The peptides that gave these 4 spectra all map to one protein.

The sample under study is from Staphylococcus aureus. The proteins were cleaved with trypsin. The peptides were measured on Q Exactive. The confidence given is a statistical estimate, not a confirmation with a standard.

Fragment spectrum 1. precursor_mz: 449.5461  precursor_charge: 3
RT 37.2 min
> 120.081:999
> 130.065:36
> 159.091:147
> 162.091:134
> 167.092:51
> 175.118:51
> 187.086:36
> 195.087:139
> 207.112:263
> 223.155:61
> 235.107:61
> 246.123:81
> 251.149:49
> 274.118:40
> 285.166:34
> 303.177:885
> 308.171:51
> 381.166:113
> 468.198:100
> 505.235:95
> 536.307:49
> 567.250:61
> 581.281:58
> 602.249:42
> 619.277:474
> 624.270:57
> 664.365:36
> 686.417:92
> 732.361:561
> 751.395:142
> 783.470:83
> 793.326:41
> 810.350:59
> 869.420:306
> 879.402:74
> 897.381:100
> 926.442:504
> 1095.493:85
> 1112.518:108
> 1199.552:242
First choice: FSWGHINSDQR (confidence 0.99)
Fragment matches:
175.12  y(1)
303.18  y(2)
505.24  y(4)
619.28  y(5)
732.36  y(6)
869.42  y(7)
926.44  y(8)
1112.52  y(9)
1199.55  y(10)
235.11  b(2)
285.17  y(2)-H2O
602.25  y(5)-NH3
1095.49  y(9)-NH3
207.11  a(2)
167.09  int(GH-CO)
195.09  int(GH)
223.16  int(HI-CO)
246.12  int(SW-CO)
251.15  int(HI)
274.12  int(SW)
308.17  int(GHI)
381.17  int(WGH)
468.20  int(SWGH)
120.08  imm. F
159.09  imm. W

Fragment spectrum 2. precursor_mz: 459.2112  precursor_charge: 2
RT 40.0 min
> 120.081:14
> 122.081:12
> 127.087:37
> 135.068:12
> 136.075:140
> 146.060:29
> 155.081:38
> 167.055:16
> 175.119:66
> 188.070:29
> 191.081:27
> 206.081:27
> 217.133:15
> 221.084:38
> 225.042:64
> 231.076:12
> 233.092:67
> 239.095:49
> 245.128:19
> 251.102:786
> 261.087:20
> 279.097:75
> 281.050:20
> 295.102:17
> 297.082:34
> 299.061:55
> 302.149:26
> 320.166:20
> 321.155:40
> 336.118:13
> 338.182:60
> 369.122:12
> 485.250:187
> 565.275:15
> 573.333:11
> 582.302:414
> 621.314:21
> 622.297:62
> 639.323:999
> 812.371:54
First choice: DYGPFYR (confidence 0.99)
Fragment matches:
175.12  y(1)
338.18  y(2)
485.25  y(3)
582.30  y(4)
639.32  y(5)
320.17  y(5)++
279.10  b(2)
336.12  b(3)
321.16  y(2)-NH3
565.28  y(4)-NH3
622.30  y(5)-NH3
261.09  b(2)-H2O
251.10  a(2)
127.09  int(GP-CO)
155.08  int(GP)
217.13  int(PF-CO)
245.13  int(PF)
302.15  int(GPF)
120.08  imm. F
136.08  imm. Y

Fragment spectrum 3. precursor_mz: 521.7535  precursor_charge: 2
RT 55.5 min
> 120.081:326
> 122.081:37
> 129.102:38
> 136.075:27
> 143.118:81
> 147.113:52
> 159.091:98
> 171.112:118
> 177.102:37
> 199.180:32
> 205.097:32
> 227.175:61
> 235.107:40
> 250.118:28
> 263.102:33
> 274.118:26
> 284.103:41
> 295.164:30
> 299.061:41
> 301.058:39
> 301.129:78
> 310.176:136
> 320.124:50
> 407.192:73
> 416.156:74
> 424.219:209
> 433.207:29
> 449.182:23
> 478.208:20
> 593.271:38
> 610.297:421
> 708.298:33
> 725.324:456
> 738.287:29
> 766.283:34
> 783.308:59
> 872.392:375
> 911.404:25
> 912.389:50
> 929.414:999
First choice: LGFDWNYK (confidence 0.99)
Fragment matches:
147.11  y(1)
310.18  y(2)
424.22  y(3)
610.30  y(4)
725.32  y(5)
872.39  y(6)
929.41  y(7)
171.11  b(2)
433.21  b(4)
129.10  y(1)-H2O
407.19  y(3)-NH3
593.27  y(4)-NH3
708.30  y(5)-NH3
911.40  y(7)-H2O
912.39  y(7)-NH3
143.12  a(2)
177.10  int(GF-CO)
205.10  int(GF)
235.11  int(FD-CO)
263.10  int(FD)
301.13  int(WN)
320.12  int(GFD)
416.16  int(DWN)
449.18  int(FDW)
120.08  imm. F
136.08  imm. Y
159.09  imm. W

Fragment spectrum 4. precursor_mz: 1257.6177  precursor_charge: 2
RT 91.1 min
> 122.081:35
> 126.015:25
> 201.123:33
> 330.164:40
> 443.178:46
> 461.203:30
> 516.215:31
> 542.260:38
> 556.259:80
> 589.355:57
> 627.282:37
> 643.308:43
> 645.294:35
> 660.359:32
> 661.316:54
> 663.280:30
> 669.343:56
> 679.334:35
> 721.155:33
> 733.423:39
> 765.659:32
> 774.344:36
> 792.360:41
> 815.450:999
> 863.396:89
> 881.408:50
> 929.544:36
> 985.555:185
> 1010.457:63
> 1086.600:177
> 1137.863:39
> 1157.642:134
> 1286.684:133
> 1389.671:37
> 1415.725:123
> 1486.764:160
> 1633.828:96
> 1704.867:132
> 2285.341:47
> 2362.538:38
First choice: SLETFTMAFAEEATGIPESELIK (confidence 0.99)
Fragment matches:
589.36  y(5)
815.45  y(7)
985.56  y(9)
1086.60  y(10)
1157.64  y(11)
1286.68  y(12)
1415.73  y(13)
1486.76  y(14)
1633.83  y(15)
1704.87  y(16)
201.12  b(2)
330.16  b(3)
679.33  b(6)
881.41  b(8)
661.32  b(6)-H2O
792.36  b(7)-H2O
863.40  b(8)-H2O
1010.46  b(9)-H2O
443.18  int(PESE)
556.26  int(PESEL)
669.34  int(PESELI)

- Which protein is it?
  Putative formate dehydrogenase SAV2309 (SAV2309, Q931G2).

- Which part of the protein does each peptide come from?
  DYGPFYR (135-141), FSWGHINSDQR (304-314), SLETFTMAFAEEATGIPESELIK (509-531), LGFDWNYK (739-746).

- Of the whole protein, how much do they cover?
  A total of 49 of 984 residues (5%).